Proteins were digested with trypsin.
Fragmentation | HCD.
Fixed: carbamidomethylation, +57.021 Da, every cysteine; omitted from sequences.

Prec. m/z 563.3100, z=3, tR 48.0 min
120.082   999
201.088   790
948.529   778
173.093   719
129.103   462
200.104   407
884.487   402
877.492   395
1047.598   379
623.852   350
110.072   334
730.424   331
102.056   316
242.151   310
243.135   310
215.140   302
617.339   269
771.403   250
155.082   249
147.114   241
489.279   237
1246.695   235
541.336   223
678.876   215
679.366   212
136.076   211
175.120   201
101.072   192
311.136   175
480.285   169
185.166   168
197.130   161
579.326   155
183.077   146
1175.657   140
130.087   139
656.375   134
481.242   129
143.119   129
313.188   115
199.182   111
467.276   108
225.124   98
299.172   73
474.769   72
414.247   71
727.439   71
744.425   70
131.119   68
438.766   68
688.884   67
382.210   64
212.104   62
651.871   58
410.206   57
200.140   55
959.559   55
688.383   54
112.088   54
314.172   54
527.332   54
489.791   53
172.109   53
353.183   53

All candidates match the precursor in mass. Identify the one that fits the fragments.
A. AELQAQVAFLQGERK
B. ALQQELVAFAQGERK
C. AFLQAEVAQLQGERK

Candidate A. b and y ions with a match: 15 for A, 6 for B and 7 for C.

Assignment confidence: near certain, 99%
Identified fragments:
y1 147.114
y4 489.279
y5 617.339
y6 730.424
y7 877.492
y8 948.529
y8++ 474.769
y9 1047.598
y10 1175.657
y11 1246.695
y11++ 623.852
y13++ 744.425
b2 201.088
b3 314.172
b14++ 771.403
y1-H2O 129.103
y1-NH3 130.087
y3-H2O 414.247
y10-H2O++ 579.326
y12-H2O++ 678.876
y12-NH3++ 679.366
b2-H2O 183.077
a2 173.093
internal-QA-CO 172.109
internal-QA 200.104
internal-EL-CO 215.140
internal-EL-H2O 225.124
internal-LQ 242.151
internal-EL 243.135
internal-AQV 299.172
internal-LQA 313.188
imm(Q) 101.072
imm(E) 102.056
imm(R-NH3) 112.088
imm(F) 120.082